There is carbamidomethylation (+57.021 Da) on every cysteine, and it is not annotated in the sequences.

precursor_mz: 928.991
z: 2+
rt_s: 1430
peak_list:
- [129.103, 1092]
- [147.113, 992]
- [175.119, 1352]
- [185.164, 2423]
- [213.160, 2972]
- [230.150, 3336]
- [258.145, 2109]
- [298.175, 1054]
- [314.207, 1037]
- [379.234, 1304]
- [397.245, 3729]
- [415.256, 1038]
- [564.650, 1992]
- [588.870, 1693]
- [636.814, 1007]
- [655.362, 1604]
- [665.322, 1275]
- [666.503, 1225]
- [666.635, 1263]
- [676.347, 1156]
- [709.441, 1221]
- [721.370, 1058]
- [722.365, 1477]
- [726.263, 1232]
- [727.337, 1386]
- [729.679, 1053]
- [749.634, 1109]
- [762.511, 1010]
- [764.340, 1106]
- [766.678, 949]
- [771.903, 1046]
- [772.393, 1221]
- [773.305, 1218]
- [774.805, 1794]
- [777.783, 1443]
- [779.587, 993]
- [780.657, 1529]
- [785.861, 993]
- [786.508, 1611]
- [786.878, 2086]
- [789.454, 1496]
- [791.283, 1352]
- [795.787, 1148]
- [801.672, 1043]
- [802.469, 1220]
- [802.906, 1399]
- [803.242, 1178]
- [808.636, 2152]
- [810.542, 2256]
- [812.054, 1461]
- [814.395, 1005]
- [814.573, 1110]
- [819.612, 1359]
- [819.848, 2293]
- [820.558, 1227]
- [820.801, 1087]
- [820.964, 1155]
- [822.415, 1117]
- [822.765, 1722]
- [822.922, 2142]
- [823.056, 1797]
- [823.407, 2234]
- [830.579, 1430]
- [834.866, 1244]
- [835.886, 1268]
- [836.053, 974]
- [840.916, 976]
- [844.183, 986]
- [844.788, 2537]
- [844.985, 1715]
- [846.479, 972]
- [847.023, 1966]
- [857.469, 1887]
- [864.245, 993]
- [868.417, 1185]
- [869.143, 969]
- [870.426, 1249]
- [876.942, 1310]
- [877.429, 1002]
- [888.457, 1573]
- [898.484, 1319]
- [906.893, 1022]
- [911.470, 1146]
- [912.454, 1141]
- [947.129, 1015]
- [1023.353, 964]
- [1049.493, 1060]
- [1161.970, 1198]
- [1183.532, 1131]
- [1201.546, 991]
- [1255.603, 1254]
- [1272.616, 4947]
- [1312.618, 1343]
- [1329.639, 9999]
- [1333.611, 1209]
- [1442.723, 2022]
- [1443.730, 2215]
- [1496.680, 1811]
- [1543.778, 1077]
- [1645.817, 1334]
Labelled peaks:
y1+	147.11
y7+	888.46
y11+	1272.62
y11++	636.81
y12+	1329.64
y12++	665.32
y13+	1442.72
y14+	1543.78
y14++	772.39
y15++	822.92
b2+	213.16
b3+	314.21
b4+	415.26
y1-H2O+	129.10
y2-H2O+	258.15
y11-NH3+	1255.60
y12-NH3+	1312.62
y15-NH3++	814.40
b4-H2O+	397.25
a2+	185.16
y13+ M+1	1443.73
Peptide candidates:
* IVTTLGPATDRDNNLEK | good
Mods: none
Calculated mass: 1855.9640 Da
Intensity explained: 30%
Backbone bonds with an ion: 7 of 16
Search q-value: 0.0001
Precursor neutral mass: 1855.967 Da
Order not fixed by the main ion series: I1-V2, P7-D10, R11-E16

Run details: Enzymatic digestion was performed using trypsin. Recorded with HCD fragmentation (instrument: Q Exactive HF).